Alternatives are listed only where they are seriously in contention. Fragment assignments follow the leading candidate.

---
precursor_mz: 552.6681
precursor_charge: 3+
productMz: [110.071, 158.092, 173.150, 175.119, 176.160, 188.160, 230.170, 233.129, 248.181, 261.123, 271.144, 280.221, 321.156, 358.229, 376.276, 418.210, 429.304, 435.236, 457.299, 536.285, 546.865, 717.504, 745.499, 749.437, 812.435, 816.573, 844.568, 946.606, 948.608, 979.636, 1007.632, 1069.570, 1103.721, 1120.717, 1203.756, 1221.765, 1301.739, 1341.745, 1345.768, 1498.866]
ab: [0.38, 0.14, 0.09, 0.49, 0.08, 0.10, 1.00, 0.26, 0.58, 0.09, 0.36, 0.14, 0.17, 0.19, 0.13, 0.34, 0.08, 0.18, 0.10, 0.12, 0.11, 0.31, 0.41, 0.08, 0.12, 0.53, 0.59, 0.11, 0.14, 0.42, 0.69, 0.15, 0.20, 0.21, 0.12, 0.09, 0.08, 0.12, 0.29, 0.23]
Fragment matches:
175.119	y_1
435.236	y_3
536.285	y_4
812.435	y_6
1069.570	y_9
745.499	b_3
844.568	b_4
1007.632	b_5
1120.717	b_6
1221.765	b_7
158.092	y_1-NH3
321.156	y_2-NH3
418.210	y_3-NH3
1203.756	b_7-H2O
717.504	a_3
816.573	a_4
979.636	a_5
233.129	int PY-CO
261.123	int PY
230.170	tag ion
First choice: (+229.16)-K(+229.16)GTVYLTPYR
Probability correct: 0.99
Mods: a TMT 6/10/11-plex tag on the N-terminus and a TMT 6/10/11-plex tag on K1
Formula: C72[13C]8H128N16[15N]2O19
Monoisotopic mass: 1654.9812 Da
Precursor error: +0.8 ppm
Backbone bonds with an ion: 7 of 9
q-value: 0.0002
Protein: WW domain-binding protein 2 (WBP2, Q969T9)
Neutral mass: 1654.982 Da
Order not fixed by the main ion series: G2-T3, P8-Y9

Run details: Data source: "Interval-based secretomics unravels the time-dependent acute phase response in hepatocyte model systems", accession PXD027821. Sample source (organism): Homo sapiens. Protein digestion was performed with trypsin. Instrument | Q Exactive.